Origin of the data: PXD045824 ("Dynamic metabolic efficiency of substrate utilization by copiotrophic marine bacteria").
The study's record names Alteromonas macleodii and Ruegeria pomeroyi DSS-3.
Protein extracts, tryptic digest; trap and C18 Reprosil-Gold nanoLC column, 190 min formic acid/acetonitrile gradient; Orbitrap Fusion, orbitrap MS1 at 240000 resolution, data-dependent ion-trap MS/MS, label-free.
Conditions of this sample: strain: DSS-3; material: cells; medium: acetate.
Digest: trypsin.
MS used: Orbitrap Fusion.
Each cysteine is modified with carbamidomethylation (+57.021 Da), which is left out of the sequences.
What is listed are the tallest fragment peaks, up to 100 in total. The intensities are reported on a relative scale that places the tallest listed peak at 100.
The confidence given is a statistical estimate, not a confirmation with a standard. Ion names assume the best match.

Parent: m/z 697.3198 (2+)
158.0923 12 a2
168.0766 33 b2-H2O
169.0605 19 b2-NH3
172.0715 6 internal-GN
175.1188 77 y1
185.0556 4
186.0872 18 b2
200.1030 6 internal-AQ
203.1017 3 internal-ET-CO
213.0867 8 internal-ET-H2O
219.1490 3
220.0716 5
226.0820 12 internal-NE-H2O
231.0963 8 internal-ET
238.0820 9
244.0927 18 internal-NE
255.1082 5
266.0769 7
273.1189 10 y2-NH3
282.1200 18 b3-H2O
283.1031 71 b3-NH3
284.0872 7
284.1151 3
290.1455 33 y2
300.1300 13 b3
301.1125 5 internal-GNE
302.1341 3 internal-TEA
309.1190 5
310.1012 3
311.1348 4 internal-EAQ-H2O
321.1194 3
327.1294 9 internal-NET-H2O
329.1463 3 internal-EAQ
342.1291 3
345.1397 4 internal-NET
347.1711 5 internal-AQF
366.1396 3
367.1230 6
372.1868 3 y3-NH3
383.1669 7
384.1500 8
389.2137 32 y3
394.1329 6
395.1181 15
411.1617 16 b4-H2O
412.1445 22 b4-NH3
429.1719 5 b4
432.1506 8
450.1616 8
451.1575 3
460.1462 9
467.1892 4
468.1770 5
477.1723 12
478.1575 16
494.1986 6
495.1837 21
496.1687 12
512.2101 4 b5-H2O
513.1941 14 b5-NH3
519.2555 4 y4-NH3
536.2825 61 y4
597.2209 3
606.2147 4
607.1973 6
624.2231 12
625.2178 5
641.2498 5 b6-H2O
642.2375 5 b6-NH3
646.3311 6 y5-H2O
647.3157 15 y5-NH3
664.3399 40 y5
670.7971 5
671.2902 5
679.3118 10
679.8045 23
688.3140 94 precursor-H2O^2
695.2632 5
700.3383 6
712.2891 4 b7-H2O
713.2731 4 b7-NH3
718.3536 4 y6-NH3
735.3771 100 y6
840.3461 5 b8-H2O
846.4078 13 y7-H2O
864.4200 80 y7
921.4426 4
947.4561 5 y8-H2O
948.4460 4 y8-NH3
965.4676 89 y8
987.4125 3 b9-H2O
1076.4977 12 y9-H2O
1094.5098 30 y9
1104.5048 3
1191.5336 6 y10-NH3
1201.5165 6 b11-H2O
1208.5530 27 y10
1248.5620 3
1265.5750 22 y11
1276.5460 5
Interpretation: QGNETEAQFVDR (99%)
Formula: C57H88N18O23
Calculated monoisotopic mass: 1392.6270 Da
Precursor mass error: -1.4 ppm
Bonds covered: 11 of 11
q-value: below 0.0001
Protein's organism: Ruegeria pomeroyi